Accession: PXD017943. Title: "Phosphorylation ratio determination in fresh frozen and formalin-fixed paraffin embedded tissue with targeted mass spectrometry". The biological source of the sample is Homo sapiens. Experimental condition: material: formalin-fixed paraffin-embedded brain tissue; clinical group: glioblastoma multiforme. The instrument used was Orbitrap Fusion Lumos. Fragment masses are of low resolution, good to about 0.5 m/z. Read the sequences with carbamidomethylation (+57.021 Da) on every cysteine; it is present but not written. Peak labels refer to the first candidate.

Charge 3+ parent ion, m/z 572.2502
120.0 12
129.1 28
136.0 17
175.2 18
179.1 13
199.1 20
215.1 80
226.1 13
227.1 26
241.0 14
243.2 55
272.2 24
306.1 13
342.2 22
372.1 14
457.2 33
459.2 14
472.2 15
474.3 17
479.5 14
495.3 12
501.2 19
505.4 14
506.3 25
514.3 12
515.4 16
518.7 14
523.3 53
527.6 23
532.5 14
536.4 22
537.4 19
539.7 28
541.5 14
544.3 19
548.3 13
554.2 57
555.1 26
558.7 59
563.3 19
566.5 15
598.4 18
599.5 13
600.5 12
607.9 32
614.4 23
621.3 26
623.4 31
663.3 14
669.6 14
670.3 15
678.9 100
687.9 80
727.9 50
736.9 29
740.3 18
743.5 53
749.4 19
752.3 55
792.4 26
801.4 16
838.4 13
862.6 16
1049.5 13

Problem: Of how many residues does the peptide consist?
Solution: Its length is 14 residues.

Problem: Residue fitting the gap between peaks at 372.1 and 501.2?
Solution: The spacing comes out at 129.1. That corresponds to glutamate (E), residue mass 129.0.

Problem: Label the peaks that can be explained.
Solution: [(175.2, "y1"), (506.3, "y4"), (621.3, "y5"), (749.4, "y6"), (862.6, "y7"), (515.4, "y8^2"), (607.9, "y10^2"), (736.9, "y12^2"), (801.4, "y13^2"), (243.2, "b2"), (372.1, "b3"), (501.2, "b4"), (623.4, "y11-H3PO4^2"), (687.9, "y12-H3PO4^2"), (752.3, "y13-H3PO4^2"), (215.1, "a2"), (566.5, "precursor-H2O^3")]

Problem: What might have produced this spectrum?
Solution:
* LEEEGQS(+79.97)LKDEMAR	confident, 99%

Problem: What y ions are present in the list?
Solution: y1, y4, y5, y6, y7, y8, y10, y12 and y13.

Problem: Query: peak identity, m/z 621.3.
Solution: Identity of m/z 621.3: y5 - the last 5 residues (DEMAR), charge 1+.

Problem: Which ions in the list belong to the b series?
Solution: b2, b3 and b4.

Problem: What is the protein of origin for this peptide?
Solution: Glial fibrillary acidic protein (GFAP, P14136), residues 331 to 344.